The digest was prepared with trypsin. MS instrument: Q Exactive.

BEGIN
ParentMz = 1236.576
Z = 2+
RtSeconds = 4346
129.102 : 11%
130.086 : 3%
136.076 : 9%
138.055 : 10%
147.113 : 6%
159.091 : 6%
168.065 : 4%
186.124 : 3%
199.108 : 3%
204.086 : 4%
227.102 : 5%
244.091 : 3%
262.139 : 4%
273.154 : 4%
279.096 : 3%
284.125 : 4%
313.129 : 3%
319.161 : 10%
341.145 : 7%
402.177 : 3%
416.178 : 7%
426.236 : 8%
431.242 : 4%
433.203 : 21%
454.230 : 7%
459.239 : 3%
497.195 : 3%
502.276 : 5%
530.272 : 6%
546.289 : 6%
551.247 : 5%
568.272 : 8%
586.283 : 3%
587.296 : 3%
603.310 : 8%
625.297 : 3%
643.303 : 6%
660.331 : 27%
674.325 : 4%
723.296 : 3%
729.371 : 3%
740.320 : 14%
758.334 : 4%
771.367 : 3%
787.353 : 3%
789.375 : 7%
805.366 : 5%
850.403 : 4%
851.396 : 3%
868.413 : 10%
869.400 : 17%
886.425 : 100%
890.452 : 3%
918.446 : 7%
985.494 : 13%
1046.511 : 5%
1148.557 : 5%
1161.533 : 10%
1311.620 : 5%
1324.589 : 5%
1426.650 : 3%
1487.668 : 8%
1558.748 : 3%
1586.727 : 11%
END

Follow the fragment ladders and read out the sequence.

The precursor is at m/z 1236.576, its charge is 2+, and its neutral mass is 2471.137 Da.

y ions read from the C-terminal end; the starting point is water plus a proton (19.018):
y1 147.113: +128.095 = K
y2 262.139: +115.026 = D
y3 319.161: +57.022 = G
y4 433.203: +114.042 = N
y5 546.289: +113.086 = L/I
y6 603.310: +57.021 = G
y7 660.331: +57.021 = G
y8 789.375: +129.044 = E
y9 886.425: +97.050 = P
y10 985.494: +99.069 = V
y11 1148.557: +163.063 = Y
y12 1311.620: +163.063 = Y
y13 1426.650: +115.030 = D
Spacing between the final y ion and MH+: 1045.49 = a gap, left open

b series, read from the N-terminus, starting from a proton (1.007):
b2 186.124: +185.117 = a gap that may be G + K (this step gives no order)
b3 273.154: +87.030 = S
b4 459.239: +186.085 = W
b5 530.272: +71.033 = A
b6 587.296: +57.024 = G
b7 674.325: +87.029 = S
b8 805.366: +131.041 = M
b9 918.446: +113.080 = L/I
b10 1046.511: +128.065 = Q
b11 1161.533: +115.022 = D
b12 1324.589: +163.056 = Y
b13 1487.668: +163.079 = Y
b14 1586.727: +99.059 = V

Combined: {185.117}SWAGSMLQDYYVPEGGLNGDK. These steps give only the mass of each gap. Each L may be isoleucine.

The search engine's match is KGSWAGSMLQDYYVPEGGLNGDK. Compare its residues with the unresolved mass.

185.117 Da is KG, whose residues add up to 185.116.
The whole peptide comes to 2471.143 Da, against 2471.137 measured.

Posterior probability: 99%
What each peak is:
y1-18 129.102
y1-17 130.086
Y immonium 136.076
y1 147.113
W immonium 159.091
b2 186.124
int(PE-28) 199.108
int(PE) 227.102
int(QD) 244.091
y2 262.139
b3 273.154
int(DY) 279.096
int(PEG) 284.125
y3 319.161
int(PEGG) 341.145
int(GSWA) 402.177
y4-17 416.178
a4 431.242
y4 433.203
int(PEGGL) 454.230
b4 459.239
a5 502.276
b5 530.272
y5 546.289
int(PEGGLN) 568.272
y6-17 586.283
b6 587.296
y6 603.310
y7-17 643.303
y7 660.331
b7 674.325
y8-18 771.367
b8-18 787.353
y8 789.375
b8 805.366
y9-18 868.413
y9-17 869.400
y9 886.425
a9 890.452
b9 918.446
y10 985.494
b10 1046.511
y11 1148.557
b11 1161.533
y12 1311.620
b12 1324.589
y13 1426.650
b13 1487.668
b14 1586.727